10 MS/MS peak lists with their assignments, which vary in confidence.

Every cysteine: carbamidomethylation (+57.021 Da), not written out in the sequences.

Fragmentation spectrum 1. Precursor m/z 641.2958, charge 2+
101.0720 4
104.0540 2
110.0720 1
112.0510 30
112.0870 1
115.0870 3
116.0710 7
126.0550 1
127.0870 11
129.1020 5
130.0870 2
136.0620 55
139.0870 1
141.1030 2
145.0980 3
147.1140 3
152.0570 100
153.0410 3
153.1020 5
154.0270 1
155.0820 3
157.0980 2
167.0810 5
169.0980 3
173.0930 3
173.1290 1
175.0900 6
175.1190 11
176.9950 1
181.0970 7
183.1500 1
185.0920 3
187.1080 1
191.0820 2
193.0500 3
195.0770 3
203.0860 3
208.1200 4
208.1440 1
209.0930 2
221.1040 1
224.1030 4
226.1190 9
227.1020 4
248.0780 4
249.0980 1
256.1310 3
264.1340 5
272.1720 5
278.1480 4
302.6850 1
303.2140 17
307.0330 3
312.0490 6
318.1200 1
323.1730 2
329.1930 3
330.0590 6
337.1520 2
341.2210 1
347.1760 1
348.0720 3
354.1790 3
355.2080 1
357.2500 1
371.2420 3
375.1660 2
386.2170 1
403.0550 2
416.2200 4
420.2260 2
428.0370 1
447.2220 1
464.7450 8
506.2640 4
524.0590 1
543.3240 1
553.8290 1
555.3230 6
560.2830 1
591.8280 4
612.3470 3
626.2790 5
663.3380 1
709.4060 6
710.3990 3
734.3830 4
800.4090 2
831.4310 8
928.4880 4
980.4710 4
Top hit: TAT[+79.9663]PPATSGDKR
Conf.: 0.98
Mods: phosphorylation on T3
Chemical formula: C49H85N16O22P
Error: +0.7 ppm
Explained intensity: 16%
Backbone bonds with an ion: 7 of 11
Assignments: imm(R-NH3) at 112.09, a2 at 145.10, b2-H2O at 155.08, b2 at 173.09, y1 at 175.12, b3-H3PO4 at 256.13, y2 at 303.21, y6-H2O++ at 323.17, y8++ at 416.22, y9++ at 464.75, y10-H3PO4++ at 506.26, y6 at 663.34, y7 at 734.38, y8 at 831.43, y9 at 928.49

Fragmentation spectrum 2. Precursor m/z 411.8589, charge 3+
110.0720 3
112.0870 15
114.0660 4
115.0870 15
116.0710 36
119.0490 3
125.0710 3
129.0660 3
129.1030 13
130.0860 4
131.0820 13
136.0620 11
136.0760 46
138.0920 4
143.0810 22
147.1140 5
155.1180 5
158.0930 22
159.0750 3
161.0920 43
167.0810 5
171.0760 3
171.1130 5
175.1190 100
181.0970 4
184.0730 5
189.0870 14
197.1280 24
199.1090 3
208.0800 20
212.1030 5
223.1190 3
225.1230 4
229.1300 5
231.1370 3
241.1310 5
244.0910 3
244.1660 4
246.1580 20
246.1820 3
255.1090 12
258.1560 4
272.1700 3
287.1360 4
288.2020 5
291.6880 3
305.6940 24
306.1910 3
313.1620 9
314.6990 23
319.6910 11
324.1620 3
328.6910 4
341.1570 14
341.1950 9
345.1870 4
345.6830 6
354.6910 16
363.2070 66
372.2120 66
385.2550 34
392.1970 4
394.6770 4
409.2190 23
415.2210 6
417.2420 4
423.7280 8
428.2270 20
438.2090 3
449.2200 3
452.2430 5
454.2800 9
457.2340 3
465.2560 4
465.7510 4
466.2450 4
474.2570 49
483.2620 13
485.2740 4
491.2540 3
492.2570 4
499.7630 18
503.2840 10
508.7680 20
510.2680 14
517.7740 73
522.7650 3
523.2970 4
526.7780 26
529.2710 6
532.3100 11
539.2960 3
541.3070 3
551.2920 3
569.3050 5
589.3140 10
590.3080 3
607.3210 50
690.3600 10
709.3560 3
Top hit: TSTRT[+79.9663]PTYAR
Conf.: 0.90
Other possibilities: TST[+79.9663]RTPTYAR, 0.05
The doubt is over which residue is modified.
Mods: phosphorylation on T5
Chemical formula: C48H81N16O20P
Error: -0.2 ppm
Explained intensity: 44%
Backbone bonds with an ion: 6 of 9
Assignments, assuming the first: imm(R-NH3) at 112.09, imm(Y) at 136.08, y1-NH3 at 158.09, a2 at 161.09, b2-H2O at 171.08, int PT-CO at 171.11, y1 at 175.12, int PT-H2O at 181.10, b2 at 189.09, int PT at 199.11, y2-NH3 at 229.13, y2 at 246.16, int TR at 258.16, int STR at 345.19, y6-H3PO4++ at 345.68, y3-NH3 at 392.20, y3 at 409.22, y7-H3PO4++ at 423.73, b4-H2O at 428.23, y8-H3PO4++ at 474.26, y4-H2O at 492.26, y4 at 510.27, y9-H3PO4++ at 517.77, b5-H3PO4 at 529.27, y5-H2O at 589.31, y5 at 607.32, y6-H3PO4 at 690.36

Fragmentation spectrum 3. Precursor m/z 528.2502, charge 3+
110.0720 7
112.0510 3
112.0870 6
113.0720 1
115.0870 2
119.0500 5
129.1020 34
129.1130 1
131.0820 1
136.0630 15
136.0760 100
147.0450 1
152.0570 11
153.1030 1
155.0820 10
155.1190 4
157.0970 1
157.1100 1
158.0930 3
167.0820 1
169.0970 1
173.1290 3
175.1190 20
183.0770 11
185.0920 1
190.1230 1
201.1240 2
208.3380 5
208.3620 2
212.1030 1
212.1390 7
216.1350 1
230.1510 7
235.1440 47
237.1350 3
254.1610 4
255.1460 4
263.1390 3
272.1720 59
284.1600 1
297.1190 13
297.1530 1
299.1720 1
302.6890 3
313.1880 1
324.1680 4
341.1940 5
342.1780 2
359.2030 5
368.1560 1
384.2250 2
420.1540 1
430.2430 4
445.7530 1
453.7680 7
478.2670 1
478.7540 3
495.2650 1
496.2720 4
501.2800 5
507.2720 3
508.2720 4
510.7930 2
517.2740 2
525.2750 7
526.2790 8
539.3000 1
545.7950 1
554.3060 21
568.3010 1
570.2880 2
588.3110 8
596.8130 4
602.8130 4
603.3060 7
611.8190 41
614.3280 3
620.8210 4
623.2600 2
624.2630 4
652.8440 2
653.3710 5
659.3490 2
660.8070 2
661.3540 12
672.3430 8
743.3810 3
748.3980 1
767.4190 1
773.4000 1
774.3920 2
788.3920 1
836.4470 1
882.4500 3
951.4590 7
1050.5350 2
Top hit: YVDSNPRPS[+79.9663]KSPR
Conf.: 0.70
Other possibilities: YVDSNPRPSKS[+79.9663]PR, 0.15; anything else, 0.15
The doubt is over which residue is modified.
Assignments, assuming the first: imm(R-NH3) at 112.09, imm(R) at 129.11, imm(Y) at 136.08, int SP-CO at 157.10, y1-H2O at 157.11, y1-NH3 at 158.09, int SP-H2O at 167.08, y1 at 175.12, int SP at 185.09, int NP at 212.10, int KS at 216.14, a2 at 235.14, y2-H2O at 254.16, y2-NH3 at 255.15, b2 at 263.14, y2 at 272.17, int KSP at 313.19, y3-H2O at 341.19, y3-NH3 at 342.18, y3 at 359.20, y8-H3PO4++ at 453.77, y9-H3PO4++ at 510.79, y10-H3PO4++ at 554.31, y11-H3PO4++ at 611.82, y6-H3PO4 at 653.37, y11++ at 660.81, y12-H3PO4++ at 661.35

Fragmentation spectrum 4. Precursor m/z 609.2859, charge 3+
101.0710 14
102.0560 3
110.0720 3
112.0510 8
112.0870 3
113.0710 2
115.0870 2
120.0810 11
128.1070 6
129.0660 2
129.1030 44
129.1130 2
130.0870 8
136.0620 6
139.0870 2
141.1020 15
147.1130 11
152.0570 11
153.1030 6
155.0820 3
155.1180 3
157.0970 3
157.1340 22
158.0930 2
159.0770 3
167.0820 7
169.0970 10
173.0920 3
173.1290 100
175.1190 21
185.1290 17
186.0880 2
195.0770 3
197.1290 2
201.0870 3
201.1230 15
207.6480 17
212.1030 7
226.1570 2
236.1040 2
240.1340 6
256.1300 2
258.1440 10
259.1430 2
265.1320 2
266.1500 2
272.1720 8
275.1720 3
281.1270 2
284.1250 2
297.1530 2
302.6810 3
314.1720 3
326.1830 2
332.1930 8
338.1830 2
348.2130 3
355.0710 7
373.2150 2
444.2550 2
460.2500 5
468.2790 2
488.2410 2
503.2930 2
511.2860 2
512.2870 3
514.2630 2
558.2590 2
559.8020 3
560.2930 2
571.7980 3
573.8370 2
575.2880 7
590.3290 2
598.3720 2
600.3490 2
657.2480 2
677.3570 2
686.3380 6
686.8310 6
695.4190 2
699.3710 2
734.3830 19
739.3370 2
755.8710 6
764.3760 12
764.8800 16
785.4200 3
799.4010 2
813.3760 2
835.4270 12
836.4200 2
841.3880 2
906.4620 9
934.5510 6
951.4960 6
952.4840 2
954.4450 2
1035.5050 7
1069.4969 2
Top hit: TVGVNDSRT[+79.9663]ELNGAGQK
Conf.: 0.50
Other possibilities: TVGVNDS[+79.9663]RTELNGAGQK, 0.45
The doubt is over which residue is modified.
Assignments, assuming the first: imm(Q) at 101.07, imm(E) at 102.06, imm(R-NH3) at 112.09, y1-H2O at 129.10, imm(R) at 129.11, y1-NH3 at 130.09, y1 at 147.11, a2 at 173.13, int GAG at 186.09, b2 at 201.12, b3-H2O at 240.13, b3 at 258.14, y2 at 275.17, y3 at 332.19, y5 at 460.25, y11-H3PO4++ at 571.80, y13-H3PO4++ at 686.34, y15-H3PO4++ at 764.38, y15-H3PO4++ 13C at 764.88, y8-NH3 at 799.40, y15++ at 813.38

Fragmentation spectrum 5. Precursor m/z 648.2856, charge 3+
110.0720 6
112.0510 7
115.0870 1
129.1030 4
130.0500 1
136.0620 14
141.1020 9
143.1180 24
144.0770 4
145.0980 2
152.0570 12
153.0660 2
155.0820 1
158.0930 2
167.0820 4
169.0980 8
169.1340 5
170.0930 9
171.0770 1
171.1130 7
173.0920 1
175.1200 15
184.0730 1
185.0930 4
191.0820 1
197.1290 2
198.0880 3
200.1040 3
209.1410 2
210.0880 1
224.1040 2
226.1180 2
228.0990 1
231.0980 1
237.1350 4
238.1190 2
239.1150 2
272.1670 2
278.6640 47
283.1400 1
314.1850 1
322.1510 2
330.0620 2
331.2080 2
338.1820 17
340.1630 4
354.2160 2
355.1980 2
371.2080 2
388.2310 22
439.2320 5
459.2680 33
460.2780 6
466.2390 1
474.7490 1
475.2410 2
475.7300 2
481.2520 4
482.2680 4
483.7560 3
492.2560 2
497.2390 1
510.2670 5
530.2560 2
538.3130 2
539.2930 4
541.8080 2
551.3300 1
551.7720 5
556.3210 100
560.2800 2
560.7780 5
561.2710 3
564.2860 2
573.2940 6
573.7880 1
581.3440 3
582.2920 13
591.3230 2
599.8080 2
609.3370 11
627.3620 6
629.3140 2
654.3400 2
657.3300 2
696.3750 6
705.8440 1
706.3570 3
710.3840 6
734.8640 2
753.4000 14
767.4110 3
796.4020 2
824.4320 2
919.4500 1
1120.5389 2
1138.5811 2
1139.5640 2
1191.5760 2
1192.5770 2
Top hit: GLTTHVTGGS[+79.9663]TGS[+79.9663]APAGGVR
Conf.: 0.75
Other possibilities: GLTTHVTGGST[+79.9663]GS[+79.9663]APAGGVR, 0.20
The doubt is over which residue is modified.
Assignments, assuming the first: imm(H) at 110.07, int AP-CO at 141.10, a2 at 143.12, y1-NH3 at 158.09, int AP at 169.10, b2 at 171.11, y1 at 175.12, int HV-CO at 209.14, int PAG at 226.12, int HV at 237.14, int TH at 239.12, y6++ at 278.66, int PAGG at 283.14, y7++ at 314.19, int TTH-H2O at 322.15, y3 at 331.21, int THV at 338.18, int TTH at 340.16, b4-H2O at 355.20, y4-NH3 at 371.21, y4 at 388.23, int TTHV at 439.23, y5 at 459.27, b5-H2O at 492.26, b5 at 510.27, y6-NH3 at 539.29, y6 at 556.32, a6 at 581.34, b6-H2O at 591.32, b6 at 609.34, y7 at 627.36, y8-H3PO4 at 696.38, b7 at 710.38, y9-H3PO4 at 753.40, b8 at 767.41, b9 at 824.43

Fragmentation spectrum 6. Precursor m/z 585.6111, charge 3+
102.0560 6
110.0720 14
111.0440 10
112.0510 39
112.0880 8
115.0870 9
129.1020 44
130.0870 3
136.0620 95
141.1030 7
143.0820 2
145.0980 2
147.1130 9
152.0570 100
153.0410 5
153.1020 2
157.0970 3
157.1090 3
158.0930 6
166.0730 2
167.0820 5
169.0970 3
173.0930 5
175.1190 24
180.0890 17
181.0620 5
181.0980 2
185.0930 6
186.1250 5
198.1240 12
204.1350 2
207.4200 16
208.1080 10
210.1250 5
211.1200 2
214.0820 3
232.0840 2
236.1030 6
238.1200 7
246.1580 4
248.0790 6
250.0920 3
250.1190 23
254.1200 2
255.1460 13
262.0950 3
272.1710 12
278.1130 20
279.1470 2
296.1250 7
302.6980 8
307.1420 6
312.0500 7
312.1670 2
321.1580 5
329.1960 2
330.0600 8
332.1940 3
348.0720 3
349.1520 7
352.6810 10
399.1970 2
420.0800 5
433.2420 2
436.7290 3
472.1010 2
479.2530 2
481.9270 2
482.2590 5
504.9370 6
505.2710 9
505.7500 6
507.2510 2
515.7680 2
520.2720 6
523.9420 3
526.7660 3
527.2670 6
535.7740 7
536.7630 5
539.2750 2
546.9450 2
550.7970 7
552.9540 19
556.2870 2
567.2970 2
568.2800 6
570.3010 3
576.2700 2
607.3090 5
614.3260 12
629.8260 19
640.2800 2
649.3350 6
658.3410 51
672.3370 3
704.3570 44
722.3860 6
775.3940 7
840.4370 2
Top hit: S[+79.9663]GSKGSAAATSRPTSPGR
Conf.: 0.60
Other possibilities: SGS[+79.9663]KGSAAATSRPTSPGR, 0.30
The doubt is over which residue is modified.
Assignments, assuming the first: imm(R-NH3) at 112.09, y1-H2O at 157.11, y1-NH3 at 158.09, y1 at 175.12, b3-H3PO4 at 214.08, y3-NH3 at 312.17, y3 at 329.20, b5-H3PO4 at 399.20, y15+++ at 481.93, y11++ at 550.80, prec-H3PO4+++ at 552.95, y6 at 614.33, y13++ at 629.83, y14-H2O++ at 649.34, y14++ at 658.34, y15++ at 722.39, y8-NH3 at 840.44

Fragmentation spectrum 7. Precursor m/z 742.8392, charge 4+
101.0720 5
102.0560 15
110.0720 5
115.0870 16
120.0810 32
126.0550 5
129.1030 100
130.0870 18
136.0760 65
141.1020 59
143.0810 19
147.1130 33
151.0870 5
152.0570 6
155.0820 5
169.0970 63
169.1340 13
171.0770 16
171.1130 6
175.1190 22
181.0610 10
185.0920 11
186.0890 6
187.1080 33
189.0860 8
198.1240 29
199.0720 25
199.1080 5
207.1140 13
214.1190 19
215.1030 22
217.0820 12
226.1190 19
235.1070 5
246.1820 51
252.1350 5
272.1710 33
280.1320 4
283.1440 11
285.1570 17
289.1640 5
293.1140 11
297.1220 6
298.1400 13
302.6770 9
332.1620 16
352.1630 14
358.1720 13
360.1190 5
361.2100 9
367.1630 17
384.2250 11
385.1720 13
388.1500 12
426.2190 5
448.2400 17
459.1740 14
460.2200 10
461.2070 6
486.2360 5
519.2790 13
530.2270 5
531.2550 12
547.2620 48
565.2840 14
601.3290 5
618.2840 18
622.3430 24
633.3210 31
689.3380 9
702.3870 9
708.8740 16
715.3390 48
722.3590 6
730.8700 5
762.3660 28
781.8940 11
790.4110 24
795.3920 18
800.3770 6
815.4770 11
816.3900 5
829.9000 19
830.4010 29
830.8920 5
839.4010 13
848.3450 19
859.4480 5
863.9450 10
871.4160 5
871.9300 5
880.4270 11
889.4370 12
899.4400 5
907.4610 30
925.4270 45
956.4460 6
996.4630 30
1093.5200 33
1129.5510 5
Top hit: KS[+79.9663]FDASAANVRPFSESTPAYENASDVK
Conf.: 0.60
Other possibilities: KSFDAS[+79.9663]AANVRPFSESTPAYENASDVK, 0.35
The doubt is over which residue is modified.
Assignments, assuming the first: imm(E) at 102.06, imm(F) at 120.08, y1-H2O at 129.10, y1-NH3 at 130.09, imm(Y) at 136.08, y1 at 147.11, b2-H3PO4 at 198.12, y2 at 246.18, int ANV at 285.16, int PFS at 332.16, y3 at 361.21, int NASD at 388.15, y4 at 448.24, b4-H3PO4 at 460.22, int PFSE at 461.21, y5 at 519.28, b5-H3PO4 at 531.26, y10++ at 547.26, b6-H3PO4 at 618.28, y6 at 633.32, b14-H3PO4++ at 730.87, y7 at 762.37, b15-H3PO4++ at 795.39, b17-H3PO4++ at 889.44, y8 at 925.43, y9 at 996.46, y10 at 1093.52

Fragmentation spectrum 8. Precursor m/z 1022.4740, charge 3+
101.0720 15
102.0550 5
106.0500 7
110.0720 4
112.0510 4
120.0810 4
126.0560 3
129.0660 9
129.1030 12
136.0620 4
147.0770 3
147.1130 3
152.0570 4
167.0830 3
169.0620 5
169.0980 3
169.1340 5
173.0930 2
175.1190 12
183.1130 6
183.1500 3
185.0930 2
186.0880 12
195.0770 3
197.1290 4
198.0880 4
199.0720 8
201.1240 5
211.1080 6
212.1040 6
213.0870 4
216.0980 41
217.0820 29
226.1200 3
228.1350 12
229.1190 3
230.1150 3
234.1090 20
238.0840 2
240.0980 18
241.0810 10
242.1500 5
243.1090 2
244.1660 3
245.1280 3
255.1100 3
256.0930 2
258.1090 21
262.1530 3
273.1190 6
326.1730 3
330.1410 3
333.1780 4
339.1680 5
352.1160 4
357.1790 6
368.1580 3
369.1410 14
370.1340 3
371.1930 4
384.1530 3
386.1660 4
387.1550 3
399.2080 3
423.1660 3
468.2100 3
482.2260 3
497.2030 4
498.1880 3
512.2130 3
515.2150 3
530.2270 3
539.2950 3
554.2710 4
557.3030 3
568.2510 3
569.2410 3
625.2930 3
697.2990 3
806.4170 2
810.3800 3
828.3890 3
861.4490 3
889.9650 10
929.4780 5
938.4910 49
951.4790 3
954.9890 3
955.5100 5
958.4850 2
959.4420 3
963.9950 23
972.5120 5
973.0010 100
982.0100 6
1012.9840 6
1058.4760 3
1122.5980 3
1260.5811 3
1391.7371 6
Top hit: GQSGQGAELMPVADRPSTAT[+79.9663]ALQEQEVQS
Conf.: 0.40
Other possibilities: GQSGQGAELMPVADRPS[+79.9663]TATALQEQEVQS, 0.25; GQSGQGAELMPVADRPST[+79.9663]ATALQEQEVQS, 0.20
The doubt is over which residue is modified.
Assignments, assuming the first: imm(Q) at 101.07, imm(E) at 102.06, y1 at 106.05, b2-NH3 at 169.06, b2 at 186.09, y2-H2O at 216.10, y2-NH3 at 217.08, y2 at 234.11, int GAE-H2O at 240.10, int GQG at 243.11, a3 at 245.13, b3-H2O at 255.11, b3-NH3 at 256.09, int GAE at 258.11, b3 at 273.12, b4 at 330.14, y3 at 333.18, int QEV-H2O at 339.17, int QEV at 357.18, int QEQ-H2O at 368.16, int EQE-H2O at 369.14, int LQE at 371.19, int QEQ at 386.17, int EQE at 387.16, int MPVA at 399.21, int PVADR at 539.30, b7-H2O at 568.25, b8-H2O at 697.30, b9-H2O at 810.38, b9 at 828.39

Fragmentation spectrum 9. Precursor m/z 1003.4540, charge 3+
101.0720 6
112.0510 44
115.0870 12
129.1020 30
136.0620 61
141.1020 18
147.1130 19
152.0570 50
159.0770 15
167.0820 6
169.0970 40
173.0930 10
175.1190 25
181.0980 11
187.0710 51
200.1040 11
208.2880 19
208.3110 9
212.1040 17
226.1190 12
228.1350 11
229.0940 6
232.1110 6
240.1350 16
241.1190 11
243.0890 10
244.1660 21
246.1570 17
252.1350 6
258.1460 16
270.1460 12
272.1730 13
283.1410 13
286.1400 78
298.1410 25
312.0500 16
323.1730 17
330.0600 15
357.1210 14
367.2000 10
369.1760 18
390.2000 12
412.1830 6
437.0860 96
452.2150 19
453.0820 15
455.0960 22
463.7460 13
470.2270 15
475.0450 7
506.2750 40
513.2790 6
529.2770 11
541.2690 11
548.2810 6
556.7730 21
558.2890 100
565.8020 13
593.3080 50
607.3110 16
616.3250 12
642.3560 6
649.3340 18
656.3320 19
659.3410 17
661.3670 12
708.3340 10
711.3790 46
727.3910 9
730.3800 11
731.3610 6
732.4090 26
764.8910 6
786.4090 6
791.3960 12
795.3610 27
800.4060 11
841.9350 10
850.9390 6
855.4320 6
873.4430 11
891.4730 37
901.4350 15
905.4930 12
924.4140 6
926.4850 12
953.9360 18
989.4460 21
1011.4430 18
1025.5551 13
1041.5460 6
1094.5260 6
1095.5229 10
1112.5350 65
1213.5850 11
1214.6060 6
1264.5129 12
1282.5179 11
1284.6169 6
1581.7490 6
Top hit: KRDELS[+79.9663]PTPAAT[+79.9663]PAEATPNGNATPANEK
Conf.: 0.55
Other possibilities: KRDELS[+79.9663]PT[+79.9663]PAATPAEATPNGNATPANEK, 0.30; anything else, 0.15
The doubt is over which residue is modified.
Assignments, assuming the first: y1-H2O at 129.10, y1 at 147.11, int PAA at 240.14, int TPA-H2O at 252.14, y2-H2O at 258.15, int TPA at 270.15, int PAN at 283.14, int PAE at 298.14, int PTPA at 367.20, int PAEA at 369.18, y3 at 390.20, int PANE at 412.18, int PAEAT at 470.23, b4 at 529.28, y5-NH3 at 541.27, y11++ at 556.77, y5 at 558.29, b5 at 642.36, y6 at 659.34, b6-H3PO4 at 711.38, y7 at 730.38, y9 at 901.44, b8-H2O at 989.45, y11-H2O at 1094.53, y11-NH3 at 1095.52, y11 at 1112.54, y12 at 1213.59, y13 at 1284.62, y16 at 1581.75

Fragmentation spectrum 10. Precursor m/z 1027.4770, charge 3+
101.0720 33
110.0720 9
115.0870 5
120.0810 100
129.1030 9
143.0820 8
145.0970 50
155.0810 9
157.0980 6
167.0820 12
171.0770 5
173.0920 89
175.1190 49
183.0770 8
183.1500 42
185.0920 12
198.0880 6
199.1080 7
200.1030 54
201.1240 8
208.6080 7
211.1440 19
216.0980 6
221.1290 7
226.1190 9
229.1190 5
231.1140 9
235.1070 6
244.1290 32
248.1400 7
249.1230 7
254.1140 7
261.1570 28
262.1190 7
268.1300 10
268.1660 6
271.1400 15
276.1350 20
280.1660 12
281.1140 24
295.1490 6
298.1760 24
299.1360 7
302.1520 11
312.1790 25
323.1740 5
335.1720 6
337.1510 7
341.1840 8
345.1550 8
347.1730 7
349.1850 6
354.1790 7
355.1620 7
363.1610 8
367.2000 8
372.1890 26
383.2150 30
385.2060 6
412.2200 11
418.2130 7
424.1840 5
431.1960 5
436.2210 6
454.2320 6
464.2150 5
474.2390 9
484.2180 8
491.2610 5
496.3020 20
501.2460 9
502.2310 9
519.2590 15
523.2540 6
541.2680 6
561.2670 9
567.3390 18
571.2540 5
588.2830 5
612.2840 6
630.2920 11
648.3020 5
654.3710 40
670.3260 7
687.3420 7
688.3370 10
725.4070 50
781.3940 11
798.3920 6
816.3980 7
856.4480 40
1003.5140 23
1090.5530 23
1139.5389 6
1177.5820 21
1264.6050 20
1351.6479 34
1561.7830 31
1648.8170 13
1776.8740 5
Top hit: TAAQFSVS[+79.9663]PSTFQSPISSSSFMASALAHR
Conf.: 0.75
Other possibilities: TAAQFSVSPS[+79.9663]TFQSPISSSSFMASALAHR, 0.15; TAAQFSVSPST[+79.9663]FQSPISSSSFMASALAHR, 0.05
The doubt is over which residue is modified.
Assignments, assuming the first: imm(Q) at 101.07, imm(H) at 110.07, int AA-CO at 115.09, imm(F) at 120.08, int AA at 143.08, a2 at 145.10, b2-H2O at 155.08, int PS-CO at 157.10, int PS-H2O at 167.08, b2 at 173.09, y1 at 175.12, int PI-CO at 183.15, int PS at 185.09, int QS-H2O at 198.09, int AQ at 200.10, int IS at 201.12, int PI at 211.14, int QS at 216.10, int TF-CO at 221.13, b3-H2O at 226.12, int TF-H2O at 231.11, int FS at 235.11, b3 at 244.13, int QF-CO at 248.14, int TF at 249.12, int AAQ at 271.14, int QF at 276.14, int SPI-H2O at 280.17, y2-NH3 at 295.15, int SPI at 298.18, y2 at 312.18, int AQF at 347.17, b4-H2O at 354.18, b4-NH3 at 355.16, b4 at 372.19, y3 at 383.22, int SPIS at 385.21, int AAQF at 418.21, int STFQ at 464.22, a5 at 491.26, y4 at 496.30, b5-H2O at 501.25, b5-NH3 at 502.23, b5 at 519.26, int PSTFQ at 561.27, y5 at 567.34, b6-H2O at 588.28, int PSTFQS at 648.30, y6 at 654.37, b7-H2O at 687.34, b7-NH3 at 688.34, y7 at 725.41, y15++ at 781.39, y16-NH3++ at 816.40, y8 at 856.45, y9 at 1003.51, y10 at 1090.55, y11 at 1177.58, y12 at 1264.61, y13 at 1351.65, y15 at 1561.78, y16 at 1648.82, y17 at 1776.87

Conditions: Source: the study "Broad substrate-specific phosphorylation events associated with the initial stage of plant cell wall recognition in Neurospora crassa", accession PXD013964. The specimen is from Neurospora crassa. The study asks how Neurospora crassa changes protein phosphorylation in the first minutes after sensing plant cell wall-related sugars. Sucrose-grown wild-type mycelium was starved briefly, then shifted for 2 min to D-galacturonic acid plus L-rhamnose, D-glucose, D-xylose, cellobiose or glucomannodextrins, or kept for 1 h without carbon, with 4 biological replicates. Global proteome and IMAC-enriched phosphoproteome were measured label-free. Digestion was done with trypsin. Instrument of acquisition: Q Exactive.